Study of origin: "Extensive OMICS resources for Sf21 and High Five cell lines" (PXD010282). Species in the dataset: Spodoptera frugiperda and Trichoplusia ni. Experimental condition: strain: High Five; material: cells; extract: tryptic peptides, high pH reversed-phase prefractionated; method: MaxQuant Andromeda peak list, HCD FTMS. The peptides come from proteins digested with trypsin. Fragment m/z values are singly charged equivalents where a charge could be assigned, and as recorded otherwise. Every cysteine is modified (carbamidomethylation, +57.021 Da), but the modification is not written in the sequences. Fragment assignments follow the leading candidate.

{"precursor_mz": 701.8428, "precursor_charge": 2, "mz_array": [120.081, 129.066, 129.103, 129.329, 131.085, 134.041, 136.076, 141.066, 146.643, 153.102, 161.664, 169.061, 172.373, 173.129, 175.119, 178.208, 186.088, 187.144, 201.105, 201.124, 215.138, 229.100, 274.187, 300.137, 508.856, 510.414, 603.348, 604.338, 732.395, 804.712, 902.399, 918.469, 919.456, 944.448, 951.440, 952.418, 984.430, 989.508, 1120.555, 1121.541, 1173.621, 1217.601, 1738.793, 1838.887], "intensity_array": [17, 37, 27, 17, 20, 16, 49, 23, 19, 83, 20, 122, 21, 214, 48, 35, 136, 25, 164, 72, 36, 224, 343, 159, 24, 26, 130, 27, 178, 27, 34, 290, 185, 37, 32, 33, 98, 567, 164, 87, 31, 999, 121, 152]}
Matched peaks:
175.119 → y1
274.187 → y2
603.348 → y5
732.395 → y6
918.469 → y7
989.508 → y8
1120.555 → y9
1217.601 → y10
186.088 → b2
169.061 → b2-NH3
187.144 → int(TI-CO)
201.105 → int(PM-CO)
215.138 → int(TI)
229.100 → int(PM)
300.137 → int(PMA)
Likeliest peptide: GQPMAWETIDVR [99%]
Mods: none; Calculated mass: 1401.6711 Da; Mass error: -0.0 ppm; Intensity explained: 69%; Backbone bonds with an ion: 8 of 11; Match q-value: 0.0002; Protein match: Liprin-beta-1 isoform X1 (LOC113508486, A0A7E5X2D7); Taxon: Trichoplusia ni; Residues whose order the peaks leave open: G1-Q2, T8-D10